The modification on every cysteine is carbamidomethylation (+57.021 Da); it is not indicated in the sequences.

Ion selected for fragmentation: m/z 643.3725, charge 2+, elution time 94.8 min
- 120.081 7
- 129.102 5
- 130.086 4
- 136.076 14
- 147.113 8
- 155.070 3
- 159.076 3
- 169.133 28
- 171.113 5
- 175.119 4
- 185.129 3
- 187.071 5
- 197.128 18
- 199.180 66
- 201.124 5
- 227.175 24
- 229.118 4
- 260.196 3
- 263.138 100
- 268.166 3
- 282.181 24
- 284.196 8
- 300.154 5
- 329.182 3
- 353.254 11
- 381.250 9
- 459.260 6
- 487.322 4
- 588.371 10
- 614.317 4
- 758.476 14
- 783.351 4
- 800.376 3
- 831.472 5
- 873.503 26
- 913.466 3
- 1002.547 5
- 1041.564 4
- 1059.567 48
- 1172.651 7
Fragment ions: 147.11 is y1 | 260.20 is y2 | 487.32 is y4 | 588.37 is y5 | 758.48 is y7 | 873.50 is y8 | 1002.55 is y9 | 1059.57 is y10 | 1172.65 is y11 | 227.18 is b2 | 284.20 is b3 | 913.47 is b9 | 129.10 is y1-H2O | 130.09 is y1-NH3 | 1041.56 is y10-H2O | 199.18 is a2 | 159.08 is internal GE-CO | 171.11 is internal LG | 187.07 is internal GE | 300.15 is internal LGE | 329.18 is internal ITN
Plausible peptides:
1. ILGEN[+0.9840]GITNLIK	secure
Chemical formula: C57H100N14O19 | Mass error: +1.2 ppm | Bond coverage: 10 of 11 | Organism: Homo sapiens | Measured neutral mass: 1284.730 Da | Residues whose order the peaks leave open: G6-I7

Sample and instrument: Source organism: Homo sapiens. Precursors were fragmented using HCD.